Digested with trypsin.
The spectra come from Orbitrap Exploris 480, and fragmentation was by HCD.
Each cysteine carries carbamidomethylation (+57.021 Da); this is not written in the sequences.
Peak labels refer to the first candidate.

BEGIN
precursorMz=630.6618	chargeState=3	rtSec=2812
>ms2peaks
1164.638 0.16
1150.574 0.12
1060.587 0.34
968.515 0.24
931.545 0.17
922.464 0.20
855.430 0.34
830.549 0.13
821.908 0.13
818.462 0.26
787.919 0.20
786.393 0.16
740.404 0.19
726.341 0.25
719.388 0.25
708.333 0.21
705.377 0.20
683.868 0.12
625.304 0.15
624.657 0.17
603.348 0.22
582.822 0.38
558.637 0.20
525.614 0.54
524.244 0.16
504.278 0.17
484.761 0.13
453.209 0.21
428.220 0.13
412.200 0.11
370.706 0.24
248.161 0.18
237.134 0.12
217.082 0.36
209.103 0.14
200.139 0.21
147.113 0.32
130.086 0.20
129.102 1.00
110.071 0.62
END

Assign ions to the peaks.
147.113 (y1 +K) | 248.161 (y2 +T) | 504.278 (y5 +NAA) | 603.348 (y6 +V) | 740.404 (y7 +H) | 370.706 (y7^2+) | 855.430 (y8 +D) | 428.220 (y8^2+) | 968.515 (y9 +L) | 484.761 (y9^2+) | 1164.638 (y11 +PV) | 582.822 (y11^2+) | 683.868 (y13^2+ +TT) | 719.388 (y14^2+ +A) | 787.919 (y15^2+ +H) | 525.614 (y15^3+) | 558.637 (y16^3+ +V) | 217.082 (b2 +SE) | 453.209 (b4 +VH) | 524.244 (b5 +A) | 726.341 (b7 +TT) | 412.200 (b8^2+ +P) | 922.464 (b9 +V) | 1150.574 (b11 +LD) | 786.393 (b15^2+) | 821.908 (b16^2+ +A) | 129.102 (y1-18) | 130.086 (y1-17) | 708.333 (b7-18) | 624.657 (p-18^3+) | 209.103 (int HA) | 237.134 (int VH) | 110.071 (imm H)

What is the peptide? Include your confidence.
- SEVHATTPVLDHVNAATK (0.99)
Another precursor seems to contribute: AKEIIATVSAEK (2+), giving 200.139 (b2) | 705.377 (y7) | 818.462 (y8) | 931.545 (y9) | 1060.587 (y10)